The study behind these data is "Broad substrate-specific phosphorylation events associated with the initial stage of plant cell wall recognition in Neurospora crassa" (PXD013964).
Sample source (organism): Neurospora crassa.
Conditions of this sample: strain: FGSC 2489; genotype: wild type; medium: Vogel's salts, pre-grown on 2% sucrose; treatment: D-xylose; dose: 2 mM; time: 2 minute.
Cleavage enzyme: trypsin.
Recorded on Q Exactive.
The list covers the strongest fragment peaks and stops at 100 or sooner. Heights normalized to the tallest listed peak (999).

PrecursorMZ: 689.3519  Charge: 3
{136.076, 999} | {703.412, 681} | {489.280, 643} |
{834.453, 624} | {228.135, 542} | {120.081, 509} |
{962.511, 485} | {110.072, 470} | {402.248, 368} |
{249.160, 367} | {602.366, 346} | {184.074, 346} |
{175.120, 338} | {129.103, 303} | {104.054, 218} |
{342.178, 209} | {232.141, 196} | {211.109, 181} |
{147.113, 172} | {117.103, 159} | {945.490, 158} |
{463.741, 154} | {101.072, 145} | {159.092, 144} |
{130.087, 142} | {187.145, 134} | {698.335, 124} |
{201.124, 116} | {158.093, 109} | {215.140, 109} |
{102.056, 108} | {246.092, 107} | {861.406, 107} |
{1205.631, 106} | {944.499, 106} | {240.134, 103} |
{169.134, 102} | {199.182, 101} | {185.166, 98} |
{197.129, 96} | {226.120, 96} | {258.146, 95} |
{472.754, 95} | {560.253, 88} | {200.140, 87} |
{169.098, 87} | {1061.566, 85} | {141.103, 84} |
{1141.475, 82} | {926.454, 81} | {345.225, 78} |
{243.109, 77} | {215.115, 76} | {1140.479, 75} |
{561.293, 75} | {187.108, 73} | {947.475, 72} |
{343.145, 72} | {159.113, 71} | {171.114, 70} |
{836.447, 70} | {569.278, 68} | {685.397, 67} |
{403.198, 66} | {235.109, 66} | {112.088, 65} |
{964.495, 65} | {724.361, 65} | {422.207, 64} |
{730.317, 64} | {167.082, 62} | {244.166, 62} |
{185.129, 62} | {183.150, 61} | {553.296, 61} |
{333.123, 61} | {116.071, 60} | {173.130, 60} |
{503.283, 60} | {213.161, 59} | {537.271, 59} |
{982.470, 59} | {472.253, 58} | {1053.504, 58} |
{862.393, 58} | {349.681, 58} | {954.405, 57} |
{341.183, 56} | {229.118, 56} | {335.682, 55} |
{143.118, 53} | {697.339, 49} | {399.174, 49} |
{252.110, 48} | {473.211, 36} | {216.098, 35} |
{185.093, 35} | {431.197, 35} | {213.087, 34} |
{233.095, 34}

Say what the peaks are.
- 175.120: y1 +R
- 232.141: y2 +G
- 345.225: y3 +L
- 402.248: y4 +G
- 489.280: y5 +S
- 602.366: y6 +L
- 703.412: y7 +T
- 834.453: y8 +M
- 962.511: y9 +Q
- 1205.631: y12 +GSV
- 228.135: b2 +VQ
- 342.178: b3 +N
- 560.253: b5 +MS
- 861.406: b8 +STL
- 158.093: y1-NH3
- 215.115: y2-NH3
- 472.253: y5-NH3
- 685.397: y7-H2O
- 944.499: y9-H2O
- 945.490: y9-NH3
- 472.754: y9-H2O^2
- 211.109: b2-NH3
- 730.317: b7-H2O
- 200.140: a2
- 143.118: int LG-CO
- 159.113: int SV-CO
- 169.098: int SV-H2O
- 171.114: int LG
- 173.130: int LS-CO
- 187.108: int SV
- 187.145: int TL-CO
- 197.129: int TL-H2O
- 201.124: int LS
- 215.140: int TL
- 233.095: int MT
- 240.134: int LGS-H2O
- 243.109: int QN
- 246.092: int NM
- 258.146: int LGS
- 333.123: int NMS
- 101.072: Q immonium
- 104.054: M immonium
- 112.088: R-NH3 immonium

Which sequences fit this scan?
VQNMSSTLGSVQMTLSGLGR
Confidence: 0.99

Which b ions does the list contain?
b2, b3, b5 and b8.

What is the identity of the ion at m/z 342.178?
Peak at m/z 342.178, assigned b3: the first 3 residues (VQN), charge 1+.